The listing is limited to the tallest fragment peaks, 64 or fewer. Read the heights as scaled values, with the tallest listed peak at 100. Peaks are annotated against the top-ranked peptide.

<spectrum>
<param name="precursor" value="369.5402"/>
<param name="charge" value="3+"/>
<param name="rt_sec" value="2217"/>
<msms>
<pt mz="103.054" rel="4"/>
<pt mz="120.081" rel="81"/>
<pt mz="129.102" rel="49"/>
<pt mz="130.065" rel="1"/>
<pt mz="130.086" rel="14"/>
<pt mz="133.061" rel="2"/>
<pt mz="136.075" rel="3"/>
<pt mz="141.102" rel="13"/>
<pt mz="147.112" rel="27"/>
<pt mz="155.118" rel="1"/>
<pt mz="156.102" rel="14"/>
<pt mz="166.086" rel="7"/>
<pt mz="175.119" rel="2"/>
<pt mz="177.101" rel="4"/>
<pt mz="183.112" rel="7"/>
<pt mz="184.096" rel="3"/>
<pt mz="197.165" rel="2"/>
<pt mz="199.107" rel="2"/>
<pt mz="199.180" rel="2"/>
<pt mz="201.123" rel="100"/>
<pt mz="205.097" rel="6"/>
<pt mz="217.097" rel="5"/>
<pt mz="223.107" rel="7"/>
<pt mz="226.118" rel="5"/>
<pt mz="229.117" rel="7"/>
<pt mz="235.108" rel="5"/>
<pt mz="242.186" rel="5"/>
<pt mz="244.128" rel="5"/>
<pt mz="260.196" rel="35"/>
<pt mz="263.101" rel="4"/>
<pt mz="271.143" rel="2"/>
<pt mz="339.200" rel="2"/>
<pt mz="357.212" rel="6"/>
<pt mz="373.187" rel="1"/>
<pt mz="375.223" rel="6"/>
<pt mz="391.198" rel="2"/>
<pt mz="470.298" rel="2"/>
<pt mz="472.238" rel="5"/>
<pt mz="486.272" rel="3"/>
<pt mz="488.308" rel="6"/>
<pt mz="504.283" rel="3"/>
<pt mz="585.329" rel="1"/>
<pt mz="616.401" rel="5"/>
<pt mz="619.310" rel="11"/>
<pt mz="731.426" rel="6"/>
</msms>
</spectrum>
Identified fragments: {"y1 +K": 147.112, "y2 +L": 260.196, "y3 +D": 375.223, "y4 +I": 488.308, "y5 +K": 616.401, "y6 +D": 731.426, "b2 +DI": 229.117, "b5 +FDK": 619.310, "y1-H2O": 129.102, "y1-NH3": 130.086, "y2-H2O": 242.186, "y3-H2O": 357.212, "y4-H2O": 470.298, "b8-NH3²⁺": 472.238, "a2": 201.123, "int(FD-CO)": 235.108, "int(DK)": 244.128, "int(FD)": 263.101, "int(FDK)": 391.198, "int(IFDK)": 504.283, "imm(F)": 120.081}
Possible sequences: {"DIFDKIDLK": "99%"}
PTMs: none | Chemical formula: C51H83N11O16 | Calculated mass: 1105.6019 Da | Mass error: -2.8 ppm | Cleavages seen: 7 of 8 | From protein: glycerol-3-phosphate dehydrogenase (PCOR1329_LOCUS14856, A0ABN9QWU4) | Location: 709-717

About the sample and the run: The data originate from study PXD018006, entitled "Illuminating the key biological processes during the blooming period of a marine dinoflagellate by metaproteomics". Species of origin: Prorocentrum donghaiense. Recorded for this sample: material: cells (field phytoplankton); setting: coastal sea, dinoflagellate bloom area; extract: tryptic peptides, high-pH reversed-phase fraction. The proteins underwent trypsin digestion. Instrument: Q Exactive HF (fragmentation by HCD).